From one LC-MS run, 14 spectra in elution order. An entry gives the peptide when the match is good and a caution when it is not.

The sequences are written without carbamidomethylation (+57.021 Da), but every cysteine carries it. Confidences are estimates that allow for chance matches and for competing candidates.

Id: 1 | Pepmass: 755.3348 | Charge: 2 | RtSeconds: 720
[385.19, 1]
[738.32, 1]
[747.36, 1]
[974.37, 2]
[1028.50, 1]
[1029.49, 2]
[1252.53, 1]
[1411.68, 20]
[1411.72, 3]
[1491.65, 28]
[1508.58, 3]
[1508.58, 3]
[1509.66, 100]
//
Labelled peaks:
* 1028.50 = y9
* 1252.53 = y11 +GS(+79.97)
* 1509.66 = parent
* 1029.49 = y9 M+1
Interpretation: EKGS(+79.97)PGQNDQELK
Assignment confidence: 60%

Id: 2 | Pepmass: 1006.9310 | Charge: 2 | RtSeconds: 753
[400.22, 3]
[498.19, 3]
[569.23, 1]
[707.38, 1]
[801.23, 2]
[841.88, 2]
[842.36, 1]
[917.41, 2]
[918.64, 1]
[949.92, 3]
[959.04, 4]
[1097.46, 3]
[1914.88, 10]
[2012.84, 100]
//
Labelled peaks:
* 498.19 = y4
* 569.23 = y5 +A
* 1097.46 = y11
* 841.88 = y17++
* 400.22 = y4-H3PO4
* 2012.84 = parent
Interpretation: SDGAPASDSKPGSSEAAPS(+79.97)SK
Assignment confidence: 30%
Next best: SDGAPASDSKPGSSEAAPSS(+79.97)K [30%]

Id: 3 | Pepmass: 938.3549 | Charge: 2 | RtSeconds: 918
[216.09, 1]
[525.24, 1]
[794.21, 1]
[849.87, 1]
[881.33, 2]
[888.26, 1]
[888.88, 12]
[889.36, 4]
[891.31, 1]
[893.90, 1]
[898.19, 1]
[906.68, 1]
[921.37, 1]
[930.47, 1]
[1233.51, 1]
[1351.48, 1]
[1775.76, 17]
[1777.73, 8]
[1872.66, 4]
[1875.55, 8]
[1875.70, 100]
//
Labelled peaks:
* 1351.48 = y12
* 881.33 = y16++
* 525.24 = b6
* 889.36 = parent-H3PO4++
* 1875.70 = parent
Interpretation: GGHSSVSTESESSSFHS(+79.97)S
Assignment confidence: 10%
Next best: GGHSSVSTESESSSFHSS(+79.97) [10%]; GGHSSVSTESESSS(+79.97)FHSS [10%]; GGHSSVSTESES(+79.97)SSFHSS [5%]

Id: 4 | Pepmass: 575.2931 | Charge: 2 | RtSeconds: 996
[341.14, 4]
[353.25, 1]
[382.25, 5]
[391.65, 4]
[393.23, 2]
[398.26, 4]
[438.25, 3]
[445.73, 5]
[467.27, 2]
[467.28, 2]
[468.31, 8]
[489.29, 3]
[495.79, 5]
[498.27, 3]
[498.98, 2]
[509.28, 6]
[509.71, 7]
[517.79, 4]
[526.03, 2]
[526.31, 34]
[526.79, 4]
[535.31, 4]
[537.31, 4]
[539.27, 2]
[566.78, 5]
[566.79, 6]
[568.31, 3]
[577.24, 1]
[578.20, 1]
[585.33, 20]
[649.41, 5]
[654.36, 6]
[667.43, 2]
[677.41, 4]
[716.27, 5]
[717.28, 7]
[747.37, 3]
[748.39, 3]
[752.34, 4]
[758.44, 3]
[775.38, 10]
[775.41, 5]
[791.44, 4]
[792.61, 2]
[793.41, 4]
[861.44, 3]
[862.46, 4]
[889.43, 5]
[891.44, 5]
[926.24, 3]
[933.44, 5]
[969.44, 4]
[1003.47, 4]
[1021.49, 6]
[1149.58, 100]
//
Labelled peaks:
* 585.33 = y5
* 752.34 = y6 +S(+79.97)
* 398.26 = b3 +RIQ
* 775.38 = b6 +S(+79.97)PL
* 889.43 = b7 +N
* 1003.47 = b8 +N
* 568.31 = y5-NH3
* 654.36 = y6-H3PO4
* 467.27 = b4-H3PO4
* 677.41 = b6-H3PO4
* 791.44 = b7-H3PO4
* 526.31 = parent-H3PO4++
* 566.78 = parent-NH3++
* 1149.58 = parent
Interpretation: RIQS(+79.97)PLNNK
Assignment confidence: 99%

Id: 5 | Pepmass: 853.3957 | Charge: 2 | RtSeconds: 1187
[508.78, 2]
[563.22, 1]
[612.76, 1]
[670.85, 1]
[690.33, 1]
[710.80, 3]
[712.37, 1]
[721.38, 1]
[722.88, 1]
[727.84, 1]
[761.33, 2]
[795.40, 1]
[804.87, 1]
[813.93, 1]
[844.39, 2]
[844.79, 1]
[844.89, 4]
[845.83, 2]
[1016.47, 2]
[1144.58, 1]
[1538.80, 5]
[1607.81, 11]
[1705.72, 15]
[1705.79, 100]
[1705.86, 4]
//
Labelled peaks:
* 1016.47 = y9
* 1144.58 = y10 +K
* 670.85 = y12++ +PV
* 721.38 = y13++ +T
* 1538.80 = y14 +P
* 690.33 = b6
* 712.37 = y13-H2O++
* 508.78 = b10-H3PO4++
* 844.39 = parent-H2O++
* 844.89 = parent-NH3++
* 1705.79 = parent
Interpretation: S(+79.97)PTPVKPTEPCTPSK
Assignment confidence: 90%

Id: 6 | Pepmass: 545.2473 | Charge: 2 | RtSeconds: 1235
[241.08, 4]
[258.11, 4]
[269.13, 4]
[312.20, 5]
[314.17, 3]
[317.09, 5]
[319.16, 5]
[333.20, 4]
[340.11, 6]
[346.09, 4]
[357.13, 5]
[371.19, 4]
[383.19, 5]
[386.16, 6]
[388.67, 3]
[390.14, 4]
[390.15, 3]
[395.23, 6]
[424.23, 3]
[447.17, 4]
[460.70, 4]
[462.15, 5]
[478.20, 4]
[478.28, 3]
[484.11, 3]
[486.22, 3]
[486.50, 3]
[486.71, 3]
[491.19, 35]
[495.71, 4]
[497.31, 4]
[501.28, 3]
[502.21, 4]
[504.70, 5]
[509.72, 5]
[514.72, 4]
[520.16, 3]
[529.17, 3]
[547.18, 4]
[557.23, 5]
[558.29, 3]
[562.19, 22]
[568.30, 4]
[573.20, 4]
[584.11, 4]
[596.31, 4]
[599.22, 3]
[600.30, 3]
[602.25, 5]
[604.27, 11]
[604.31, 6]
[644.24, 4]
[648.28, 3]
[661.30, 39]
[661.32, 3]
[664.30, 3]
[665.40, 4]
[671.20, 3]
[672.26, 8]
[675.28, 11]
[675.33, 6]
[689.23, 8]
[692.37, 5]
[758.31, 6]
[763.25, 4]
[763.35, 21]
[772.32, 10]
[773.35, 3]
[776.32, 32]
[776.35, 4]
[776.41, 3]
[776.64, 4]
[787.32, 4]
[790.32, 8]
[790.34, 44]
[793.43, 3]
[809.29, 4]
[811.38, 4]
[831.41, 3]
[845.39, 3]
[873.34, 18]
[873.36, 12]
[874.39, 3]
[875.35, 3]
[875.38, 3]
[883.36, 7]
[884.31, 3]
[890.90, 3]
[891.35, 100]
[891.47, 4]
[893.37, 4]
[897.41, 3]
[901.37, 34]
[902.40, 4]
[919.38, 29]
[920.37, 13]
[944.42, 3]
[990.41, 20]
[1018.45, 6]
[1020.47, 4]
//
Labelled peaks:
* 390.14 = y2 +Y(+79.97)K
* 491.19 = y3 +T
* 604.27 = y4 +L
* 661.30 = y5 +G
* 790.34 = y6 +E
* 919.38 = y7 +E
* 1018.45 = y8 +V
* 509.72 = y8++
* 486.22 = b5
* 772.32 = y6-H2O
* 901.37 = y7-H2O
Interpretation: AVEEGLTY(+79.97)K
Assignment confidence: 99%

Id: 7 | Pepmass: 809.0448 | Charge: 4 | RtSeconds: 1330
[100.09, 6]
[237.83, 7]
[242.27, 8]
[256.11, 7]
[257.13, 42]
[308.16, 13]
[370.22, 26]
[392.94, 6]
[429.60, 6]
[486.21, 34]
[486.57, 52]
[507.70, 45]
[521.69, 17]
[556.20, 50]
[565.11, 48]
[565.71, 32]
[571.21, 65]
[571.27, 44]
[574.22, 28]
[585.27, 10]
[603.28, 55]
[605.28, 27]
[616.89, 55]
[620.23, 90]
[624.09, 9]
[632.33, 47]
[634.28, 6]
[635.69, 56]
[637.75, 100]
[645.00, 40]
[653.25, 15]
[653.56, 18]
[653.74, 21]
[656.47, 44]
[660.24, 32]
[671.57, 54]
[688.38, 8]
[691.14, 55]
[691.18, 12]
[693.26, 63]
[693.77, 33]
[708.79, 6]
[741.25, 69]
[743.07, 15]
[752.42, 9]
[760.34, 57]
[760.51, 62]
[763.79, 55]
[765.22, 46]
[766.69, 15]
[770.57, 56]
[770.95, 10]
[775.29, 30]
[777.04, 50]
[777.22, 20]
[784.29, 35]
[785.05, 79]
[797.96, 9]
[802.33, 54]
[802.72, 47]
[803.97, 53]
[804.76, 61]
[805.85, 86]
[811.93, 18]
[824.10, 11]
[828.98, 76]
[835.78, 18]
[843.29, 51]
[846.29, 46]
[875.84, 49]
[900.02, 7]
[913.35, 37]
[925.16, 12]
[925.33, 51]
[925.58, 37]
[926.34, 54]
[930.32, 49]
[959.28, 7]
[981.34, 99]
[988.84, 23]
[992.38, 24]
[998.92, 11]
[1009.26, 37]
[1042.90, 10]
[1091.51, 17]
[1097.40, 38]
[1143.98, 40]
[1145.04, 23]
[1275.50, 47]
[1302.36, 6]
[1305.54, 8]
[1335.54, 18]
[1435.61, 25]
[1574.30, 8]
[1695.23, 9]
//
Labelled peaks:
* 616.89 = y16+++
* 653.25 = b6
* 784.29 = b7 +M
* 913.35 = b8 +E
* 521.69 = b9++ +E
* 693.26 = b12++ +SQQ
* 556.20 = b10-H2O++
* 620.23 = b11-H2O++
Interpretation: DDDHGLMEESQQY(+79.97)CGSSEEDHGNQGNSK
Assignment confidence: 50%

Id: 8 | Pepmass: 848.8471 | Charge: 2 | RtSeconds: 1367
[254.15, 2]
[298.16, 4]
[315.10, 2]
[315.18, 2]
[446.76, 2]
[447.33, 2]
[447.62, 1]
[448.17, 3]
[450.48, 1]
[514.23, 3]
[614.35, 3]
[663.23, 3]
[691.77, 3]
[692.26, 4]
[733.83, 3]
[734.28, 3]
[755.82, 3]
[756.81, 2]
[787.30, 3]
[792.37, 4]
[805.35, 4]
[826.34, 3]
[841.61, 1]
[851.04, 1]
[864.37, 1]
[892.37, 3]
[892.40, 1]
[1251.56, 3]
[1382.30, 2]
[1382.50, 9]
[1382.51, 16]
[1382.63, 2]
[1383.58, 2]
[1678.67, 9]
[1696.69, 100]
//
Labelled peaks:
* 663.23 = y5
* 734.28 = y6 +A
* 1382.51 = y12
* 691.77 = y12++
* 755.82 = y13++ +K
* 315.18 = b2 +WK
* 805.35 = b6
* 892.37 = b7 +S
* 787.30 = y7-H2O
* 298.16 = b2-NH3
* 1696.69 = parent
* 692.26 = y12++ M+1
Interpretation: WKPDYDSAASEY(+79.97)GK
Assignment confidence: 85%
Next best: WKPDYDSAAS(+79.97)EYGK [5%]

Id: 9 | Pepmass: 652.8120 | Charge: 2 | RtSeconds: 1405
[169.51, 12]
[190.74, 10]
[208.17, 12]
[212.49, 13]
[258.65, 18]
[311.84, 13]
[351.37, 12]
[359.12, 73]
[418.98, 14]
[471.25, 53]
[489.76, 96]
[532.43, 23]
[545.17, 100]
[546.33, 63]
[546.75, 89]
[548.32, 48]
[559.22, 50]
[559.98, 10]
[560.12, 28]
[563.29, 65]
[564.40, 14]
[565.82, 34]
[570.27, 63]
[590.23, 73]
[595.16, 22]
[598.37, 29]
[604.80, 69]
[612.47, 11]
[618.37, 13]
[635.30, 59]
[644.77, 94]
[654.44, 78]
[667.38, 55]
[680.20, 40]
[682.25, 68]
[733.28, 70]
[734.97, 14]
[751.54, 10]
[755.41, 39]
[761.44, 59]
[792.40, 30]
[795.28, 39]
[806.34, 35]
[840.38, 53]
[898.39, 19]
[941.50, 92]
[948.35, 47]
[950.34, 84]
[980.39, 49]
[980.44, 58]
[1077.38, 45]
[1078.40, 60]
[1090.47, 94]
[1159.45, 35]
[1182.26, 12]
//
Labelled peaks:
* 546.33 = y5
* 1090.47 = y9
* 559.22 = b4
Interpretation: TITY(+79.97)EAAQTVK
Assignment confidence: 85%

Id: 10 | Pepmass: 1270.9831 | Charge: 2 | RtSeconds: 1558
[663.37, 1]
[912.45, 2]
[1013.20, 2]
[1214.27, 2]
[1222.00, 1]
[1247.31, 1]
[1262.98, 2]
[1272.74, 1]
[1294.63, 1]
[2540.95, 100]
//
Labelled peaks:
* 663.37 = y6
* 1294.63 = y12
* 1247.31 = b10
* 1222.00 = parent-H3PO4++
* 2540.95 = parent
Interpretation: DS(+79.97)HS(+79.97)SEEDEASSQTDLSQTISK
Assignment confidence: 20%
Next best: DS(+79.97)HSS(+79.97)EEDEASSQTDLSQTISK [20%]; DSHS(+79.97)S(+79.97)EEDEASSQTDLSQTISK [15%]

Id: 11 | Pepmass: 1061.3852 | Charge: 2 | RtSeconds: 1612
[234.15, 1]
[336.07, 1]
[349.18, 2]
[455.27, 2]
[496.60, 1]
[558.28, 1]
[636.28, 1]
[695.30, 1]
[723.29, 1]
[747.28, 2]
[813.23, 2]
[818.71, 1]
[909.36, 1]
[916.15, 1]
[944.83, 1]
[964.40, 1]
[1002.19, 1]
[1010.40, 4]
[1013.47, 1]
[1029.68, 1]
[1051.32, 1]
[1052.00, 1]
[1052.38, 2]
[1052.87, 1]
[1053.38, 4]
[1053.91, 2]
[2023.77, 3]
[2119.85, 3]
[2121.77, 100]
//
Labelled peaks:
* 234.15 = y2 +SK
* 349.18 = y3 +D
* 723.29 = b6
* 909.36 = b7 +W
* 1010.40 = b8 +T
* 944.83 = b15++
* 1052.38 = parent-H2O++
* 1052.87 = parent-NH3++
Interpretation: Y(+79.97)TIGHAWTTDY(+79.97)GCSDSK
Assignment confidence: 30%
Next best: Y(+79.97)TIGHAWTT(+79.97)DYGCSDSK [25%]; Y(+79.97)TIGHAWTTDYGCS(+79.97)DSK [20%]; YT(+79.97)IGHAWTTDYGCS(+79.97)DSK [5%]

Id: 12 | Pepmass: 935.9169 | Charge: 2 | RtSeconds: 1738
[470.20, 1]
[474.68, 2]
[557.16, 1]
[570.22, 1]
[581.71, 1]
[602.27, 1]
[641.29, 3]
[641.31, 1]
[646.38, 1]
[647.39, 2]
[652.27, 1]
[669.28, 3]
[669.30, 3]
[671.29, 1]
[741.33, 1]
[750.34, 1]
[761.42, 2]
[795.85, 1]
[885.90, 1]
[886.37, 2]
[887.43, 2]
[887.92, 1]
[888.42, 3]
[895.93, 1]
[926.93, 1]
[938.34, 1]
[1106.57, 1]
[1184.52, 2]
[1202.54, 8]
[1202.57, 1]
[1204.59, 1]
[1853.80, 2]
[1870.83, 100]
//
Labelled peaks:
* 646.38 = y5
* 761.42 = y6 +D
* 1202.54 = y9 +PTY(+79.97)
* 886.37 = y13++
* 669.28 = b5
* 1184.52 = y9-H2O
* 795.85 = y12-H2O++
* 641.29 = a5
* 1870.83 = parent
Interpretation: VYENYPTY(+79.97)DLTERK
Assignment confidence: 65%
Next best: VYENYPT(+79.97)YDLTERK [20%]

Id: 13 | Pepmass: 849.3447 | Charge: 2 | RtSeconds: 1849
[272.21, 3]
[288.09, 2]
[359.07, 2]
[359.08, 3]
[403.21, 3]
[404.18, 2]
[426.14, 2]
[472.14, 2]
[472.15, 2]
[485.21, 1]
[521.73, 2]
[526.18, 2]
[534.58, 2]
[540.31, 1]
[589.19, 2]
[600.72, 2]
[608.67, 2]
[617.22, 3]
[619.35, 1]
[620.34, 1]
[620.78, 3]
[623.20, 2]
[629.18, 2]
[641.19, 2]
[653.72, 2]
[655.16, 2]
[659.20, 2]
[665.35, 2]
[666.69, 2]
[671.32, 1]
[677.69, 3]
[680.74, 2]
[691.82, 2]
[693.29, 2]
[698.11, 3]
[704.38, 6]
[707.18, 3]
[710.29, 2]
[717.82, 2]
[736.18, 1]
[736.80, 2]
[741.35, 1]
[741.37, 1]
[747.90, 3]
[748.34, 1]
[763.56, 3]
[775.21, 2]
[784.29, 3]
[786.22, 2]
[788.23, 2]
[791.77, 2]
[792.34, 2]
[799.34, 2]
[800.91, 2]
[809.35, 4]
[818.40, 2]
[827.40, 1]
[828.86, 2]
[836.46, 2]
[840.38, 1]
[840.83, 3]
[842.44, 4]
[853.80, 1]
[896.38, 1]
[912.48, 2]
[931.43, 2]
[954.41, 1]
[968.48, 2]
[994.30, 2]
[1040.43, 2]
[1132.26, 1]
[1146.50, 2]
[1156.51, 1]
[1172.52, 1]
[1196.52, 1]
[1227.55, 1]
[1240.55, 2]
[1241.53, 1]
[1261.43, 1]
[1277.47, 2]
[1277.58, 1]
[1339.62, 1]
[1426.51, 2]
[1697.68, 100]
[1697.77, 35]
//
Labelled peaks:
* 403.21 = y3 +MPR
* 704.38 = y6 +STI
* 912.48 = y8 +AH
* 1339.62 = y11 +IAY(+79.97)
* 359.07 = b2 +DY(+79.97)
* 472.15 = b3 +I
* 786.22 = b5 +AY(+79.97)
* 994.30 = b7 +AH
* 1426.51 = b11
* 1277.47 = b10-H2O
* 840.83 = parent-NH3++
* 1697.68 = parent
Interpretation: DY(+79.97)IAY(+79.97)AHSTIMPR
Assignment confidence: 90%

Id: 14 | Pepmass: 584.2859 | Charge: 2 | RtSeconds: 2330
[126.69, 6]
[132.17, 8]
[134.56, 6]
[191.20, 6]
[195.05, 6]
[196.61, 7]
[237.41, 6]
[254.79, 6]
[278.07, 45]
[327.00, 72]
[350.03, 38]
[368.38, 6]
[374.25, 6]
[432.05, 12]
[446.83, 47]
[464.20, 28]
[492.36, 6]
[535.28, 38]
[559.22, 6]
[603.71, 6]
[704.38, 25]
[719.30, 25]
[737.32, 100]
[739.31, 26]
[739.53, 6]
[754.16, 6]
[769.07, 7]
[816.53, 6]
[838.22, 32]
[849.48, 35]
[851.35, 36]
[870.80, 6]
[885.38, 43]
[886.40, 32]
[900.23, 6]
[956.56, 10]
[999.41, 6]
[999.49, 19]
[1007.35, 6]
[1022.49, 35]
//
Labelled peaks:
* 464.20 = y4
* 737.32 = y6 +CL
* 704.38 = b6
* 719.30 = y6-H2O
Interpretation: AVLFCLSDDK
Assignment confidence: 60%

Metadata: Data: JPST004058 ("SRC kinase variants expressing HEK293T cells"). Sample species: Homo sapiens. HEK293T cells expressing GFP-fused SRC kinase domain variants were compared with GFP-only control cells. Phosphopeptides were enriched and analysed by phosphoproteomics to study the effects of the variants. Conditions of this sample: strain: HEK293T; material: cell lysate; extract: TiO2 phosphopeptide enrichment. Digested with trypsin.